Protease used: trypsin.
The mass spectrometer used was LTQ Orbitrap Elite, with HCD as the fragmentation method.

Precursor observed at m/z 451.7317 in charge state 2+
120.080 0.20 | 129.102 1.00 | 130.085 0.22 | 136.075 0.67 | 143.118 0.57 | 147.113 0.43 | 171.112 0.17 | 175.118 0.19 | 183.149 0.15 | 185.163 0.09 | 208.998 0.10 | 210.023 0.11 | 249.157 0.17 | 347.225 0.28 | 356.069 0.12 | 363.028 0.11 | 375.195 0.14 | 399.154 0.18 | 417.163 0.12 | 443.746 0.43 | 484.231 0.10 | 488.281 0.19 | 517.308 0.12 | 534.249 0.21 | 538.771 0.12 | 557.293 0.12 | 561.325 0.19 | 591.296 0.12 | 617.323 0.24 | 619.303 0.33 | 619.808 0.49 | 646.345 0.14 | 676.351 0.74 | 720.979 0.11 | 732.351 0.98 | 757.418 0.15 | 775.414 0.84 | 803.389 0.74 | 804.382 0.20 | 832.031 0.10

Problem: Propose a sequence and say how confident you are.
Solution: VADELAER, probability 0.99

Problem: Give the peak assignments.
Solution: 143.118 is a_2, 171.112 is b_2, 175.118 is y_1, 375.195 is y_3, 488.281 is y_4, 617.323 is y_5, 732.351 is y_6, 803.389 is y_7